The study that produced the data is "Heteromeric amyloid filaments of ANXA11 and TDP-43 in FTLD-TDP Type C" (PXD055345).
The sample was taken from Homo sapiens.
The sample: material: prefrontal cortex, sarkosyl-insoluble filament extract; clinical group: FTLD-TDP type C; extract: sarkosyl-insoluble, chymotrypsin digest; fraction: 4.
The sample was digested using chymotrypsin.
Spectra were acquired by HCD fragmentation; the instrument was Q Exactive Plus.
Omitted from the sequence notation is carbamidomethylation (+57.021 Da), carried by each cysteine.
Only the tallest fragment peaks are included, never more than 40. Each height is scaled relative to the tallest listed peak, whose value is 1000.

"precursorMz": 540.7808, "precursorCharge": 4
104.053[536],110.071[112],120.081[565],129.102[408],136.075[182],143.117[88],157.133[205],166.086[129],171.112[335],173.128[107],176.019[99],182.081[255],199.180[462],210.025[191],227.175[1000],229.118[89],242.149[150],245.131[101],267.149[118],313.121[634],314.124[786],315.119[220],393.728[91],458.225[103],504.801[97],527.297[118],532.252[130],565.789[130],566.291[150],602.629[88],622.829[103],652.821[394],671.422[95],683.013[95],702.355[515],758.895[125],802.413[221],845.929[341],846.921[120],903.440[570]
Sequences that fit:
- LGAIDSSIVSCRDDKGRTPL, probability 0.99
Modifications: only the fixed ones
Chemical formula: C89H154N28O32S
Monoisotopic mass: 2159.1005 Da
Mass error: -2.9 ppm
Explained intensity: 30%
Bonds covered: 11 of 19
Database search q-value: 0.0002
Source protein: Serine/threonine-protein phosphatase 6 regulatory ankyrin repeat subunit B (ANKRD44, Q8N8A2)
Taxon: Homo sapiens
Order taken from the database: S10-D13, K15-L20
Assignments: 143.117 [a2], 171.112 [b2], 242.149 [b3], 393.728 [y7 2+], 602.629 [y16 3+], 652.821 [y11 2+], 671.422 [y6], 683.013 [y19 3+], 702.355 [y12 2+], 758.895 [y13 2+], 802.413 [y14 2+], 845.929 [y15 2+], 903.440 [y16 2+]